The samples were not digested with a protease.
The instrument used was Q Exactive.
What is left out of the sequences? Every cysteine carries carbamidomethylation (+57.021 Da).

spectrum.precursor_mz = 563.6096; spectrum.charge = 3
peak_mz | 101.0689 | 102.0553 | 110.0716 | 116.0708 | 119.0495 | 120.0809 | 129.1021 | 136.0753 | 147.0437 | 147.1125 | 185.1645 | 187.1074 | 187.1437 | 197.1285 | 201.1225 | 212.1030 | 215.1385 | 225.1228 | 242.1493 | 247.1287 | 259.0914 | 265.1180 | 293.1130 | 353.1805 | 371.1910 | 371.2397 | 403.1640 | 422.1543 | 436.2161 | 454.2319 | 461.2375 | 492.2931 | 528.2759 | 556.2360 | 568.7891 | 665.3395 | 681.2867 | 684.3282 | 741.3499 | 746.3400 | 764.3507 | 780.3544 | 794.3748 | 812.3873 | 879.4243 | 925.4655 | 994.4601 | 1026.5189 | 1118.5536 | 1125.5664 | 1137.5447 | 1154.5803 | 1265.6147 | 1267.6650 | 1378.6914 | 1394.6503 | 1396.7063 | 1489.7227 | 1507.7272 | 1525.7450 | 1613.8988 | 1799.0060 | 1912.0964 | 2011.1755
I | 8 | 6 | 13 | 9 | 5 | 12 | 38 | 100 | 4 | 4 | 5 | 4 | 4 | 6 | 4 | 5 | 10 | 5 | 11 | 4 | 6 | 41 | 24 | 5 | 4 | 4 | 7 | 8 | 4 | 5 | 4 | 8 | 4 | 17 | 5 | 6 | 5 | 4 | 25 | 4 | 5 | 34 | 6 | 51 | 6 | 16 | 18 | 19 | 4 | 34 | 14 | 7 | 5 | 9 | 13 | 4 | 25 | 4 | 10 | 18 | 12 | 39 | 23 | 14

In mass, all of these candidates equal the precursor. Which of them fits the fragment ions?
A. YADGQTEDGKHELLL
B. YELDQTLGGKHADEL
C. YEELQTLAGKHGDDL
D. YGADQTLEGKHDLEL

Candidate C: YEELQTLAGKHGDDL. For the b and y ions, the match counts are 1 for A, 3 for B, 14 for C and 1 for D.

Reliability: 99%
Identified fragments: immonium E 102.06, immonium H 110.07, immonium Y 136.08, TL-CO internal 187.14, TL-H2O internal 197.13, TL internal 215.14, LQ internal 242.15, y2 247.13, EE internal 259.09, a2 265.12, b2 293.11, ELQ-H2O internal 353.18, ELQ internal 371.19, b3 422.15, y9-H2O++ 454.23, y5 556.24, y11-H2O++ 568.79, y6 684.33, y7 741.35, b6-H2O 746.34, b6 764.35, y8-H2O 794.37, y8 812.39, y9 925.47, y10 1026.52, y11-NH3 1137.54, y11 1154.58, y12 1267.67, y13-H2O 1378.69, y13 1396.71, y14-H2O 1507.73, y14 1525.75